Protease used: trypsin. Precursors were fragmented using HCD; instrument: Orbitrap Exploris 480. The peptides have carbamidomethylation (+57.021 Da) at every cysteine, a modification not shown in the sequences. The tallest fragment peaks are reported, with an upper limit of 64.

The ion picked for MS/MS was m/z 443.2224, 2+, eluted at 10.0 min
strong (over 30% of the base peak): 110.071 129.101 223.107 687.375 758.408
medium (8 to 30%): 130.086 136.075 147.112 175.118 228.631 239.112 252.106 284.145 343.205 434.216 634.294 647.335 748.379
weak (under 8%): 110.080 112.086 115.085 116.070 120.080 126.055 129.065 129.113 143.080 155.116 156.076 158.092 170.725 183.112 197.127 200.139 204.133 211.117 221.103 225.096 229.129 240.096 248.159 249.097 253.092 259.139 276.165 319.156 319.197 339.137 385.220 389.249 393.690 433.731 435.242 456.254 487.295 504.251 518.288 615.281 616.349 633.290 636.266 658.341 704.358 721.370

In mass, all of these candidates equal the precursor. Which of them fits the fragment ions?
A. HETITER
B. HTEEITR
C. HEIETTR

Answer: B (HTEEITR). Matching b and y ions: 3 for A, 7 for B and 3 for C.

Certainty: 0.99
Fragment annotation:
- y1, 175.118
- y2, 276.165
- y3, 389.249
- y4, 518.288
- y5, 647.335
- y6, 748.379
- b2, 239.112
- y1-NH3, 158.092
- y2-NH3, 259.139
- b2-H2O, 221.103
- b4-H2O^2+, 240.096
- a2, 211.117
- precursor-H2O^2+, 434.216
- Imm-H, 110.071
- Imm-R-NH3, 112.086
- Imm-R, 129.113